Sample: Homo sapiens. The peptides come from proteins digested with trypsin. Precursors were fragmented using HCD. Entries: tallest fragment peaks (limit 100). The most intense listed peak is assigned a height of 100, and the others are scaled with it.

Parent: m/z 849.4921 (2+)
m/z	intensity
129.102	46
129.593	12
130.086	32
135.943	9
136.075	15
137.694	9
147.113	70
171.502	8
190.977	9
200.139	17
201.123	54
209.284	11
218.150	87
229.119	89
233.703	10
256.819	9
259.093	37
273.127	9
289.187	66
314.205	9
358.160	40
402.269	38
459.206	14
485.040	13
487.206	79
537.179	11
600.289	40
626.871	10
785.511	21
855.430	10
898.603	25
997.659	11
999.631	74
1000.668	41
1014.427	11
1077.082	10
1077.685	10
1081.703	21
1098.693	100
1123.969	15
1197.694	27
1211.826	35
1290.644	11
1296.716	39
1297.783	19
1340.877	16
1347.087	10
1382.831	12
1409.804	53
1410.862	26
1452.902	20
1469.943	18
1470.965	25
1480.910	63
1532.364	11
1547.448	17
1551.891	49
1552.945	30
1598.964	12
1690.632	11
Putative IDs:
- VEEEIVTLRQVLAAK (0.99)
Modified residues: none | Calculated monoisotopic mass: 1696.9723 Da | Protein: Tumor protein D54 (TPD52L2, O43399) | Taxon: Homo sapiens | Observed mass: 1696.970 Da | Order taken from the database: V1-E2, T7-V11
Peak annotations: 129.10: y1-18, 130.09: y1-17, 147.11: y1, 200.14: y2-18, 201.12: a2, 218.15: y2, 229.12: b2, 259.09: EE internal, 289.19: y3, 358.16: b3, 402.27: y4, 459.21: a4, 487.21: b4, 600.29: b5, 999.63: y9, 1098.69: y10, 1296.72: b11, 1409.80: b12, 1551.89: b14